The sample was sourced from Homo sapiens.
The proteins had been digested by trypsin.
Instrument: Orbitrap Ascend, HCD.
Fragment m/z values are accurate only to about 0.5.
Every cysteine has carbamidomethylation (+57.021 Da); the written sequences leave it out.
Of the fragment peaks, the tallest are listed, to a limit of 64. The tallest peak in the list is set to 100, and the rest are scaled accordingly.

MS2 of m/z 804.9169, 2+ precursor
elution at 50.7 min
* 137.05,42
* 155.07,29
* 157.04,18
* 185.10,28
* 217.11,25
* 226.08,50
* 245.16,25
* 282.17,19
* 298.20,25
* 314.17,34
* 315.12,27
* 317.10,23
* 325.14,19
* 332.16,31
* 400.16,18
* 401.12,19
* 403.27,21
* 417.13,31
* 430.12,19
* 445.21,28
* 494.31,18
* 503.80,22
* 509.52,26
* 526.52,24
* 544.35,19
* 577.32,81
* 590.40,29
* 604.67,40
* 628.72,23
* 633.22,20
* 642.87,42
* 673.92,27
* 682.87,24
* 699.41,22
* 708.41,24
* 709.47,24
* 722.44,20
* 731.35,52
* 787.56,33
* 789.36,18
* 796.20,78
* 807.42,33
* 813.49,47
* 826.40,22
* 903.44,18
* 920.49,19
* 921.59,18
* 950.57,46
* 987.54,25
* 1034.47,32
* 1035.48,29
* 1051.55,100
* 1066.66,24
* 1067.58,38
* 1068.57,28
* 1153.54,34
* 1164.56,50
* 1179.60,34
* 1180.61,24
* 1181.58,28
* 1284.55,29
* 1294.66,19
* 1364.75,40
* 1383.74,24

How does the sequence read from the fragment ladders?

The uncharged mass of the precursor at m/z 804.9169 (2+) is 1607.819 Da.

y series, C-terminal end first, starting from the mass of water plus a proton (19.018):
y? 155.07: +136.05 = a gap (residues unknown)
y? 226.08: +71.01 = A
y? 325.14: +99.06 = V
y? 699.41: +374.27 = a gap (residues unknown)
y? 813.49: +114.08 = N
y? 950.57: +137.08 = H
y? 1051.55: +100.98 = T
y? 1164.56: +113.01 = L/I
y? 1364.75: +200.19 = a gap that fits A + E, or L/I + S, or T + V (order open)
Gap from the last y ion to MH+: 244.08 = a gap that fits D + E, or F + P, or L/I + M, or M(+15.99) + P (order open)

Reading from the N-terminal end, the b series starts at a proton (1.007):
b2 245.16: +244.15 = a gap that fits D + E, or F + P, or L/I + M, or M(+15.99) + P (order open)
b3 332.16: +87.00 = S
b4 445.21: +113.05 = L/I
b? 1153.54: +708.33 = a gap (residues unknown)
b? 1284.55: +131.01 = M
b? 1383.74: +99.19 = V
MH+ - H2O - last b ion: 207.08 = a gap (residues unknown)

The complement of y 699.41 lies 243.12 from b 1153.54: a gap that fits D + K/Q, or E + N, or G + W, or R + S (order open)

So far the sequence reads {244.15}SLLTHN{243.12}MVA{136.05}, with masses in place of the unread parts. Each L may be isoleucine.

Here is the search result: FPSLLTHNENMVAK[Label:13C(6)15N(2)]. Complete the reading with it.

244.15 = FP (calculated 244.121)
243.12 = EN (calculated 243.086)
136.05 = K[Label:13C(6)15N(2)] (calculated 136.109)
Whole peptide: calculated 1607.822 Da, measured 1607.819.

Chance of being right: 0.99
Ion assignments: 137.05 y1-H2O, 155.07 y1, 217.11 a2, 226.08 y2, 245.16 b2, 314.17 b3-H2O, 325.14 y3, 332.16 b3, 445.21 b4, 526.52 y9++, 577.32 b10++, 642.87 b11++, 682.87 y12++, 699.41 y6, 731.35 y13++, 796.20 precursor-H2O++, 813.49 y7, 950.57 y8, 1051.55 y9, 1153.54 b10, 1164.56 y10, 1284.55 b11, 1364.75 y12, 1383.74 b12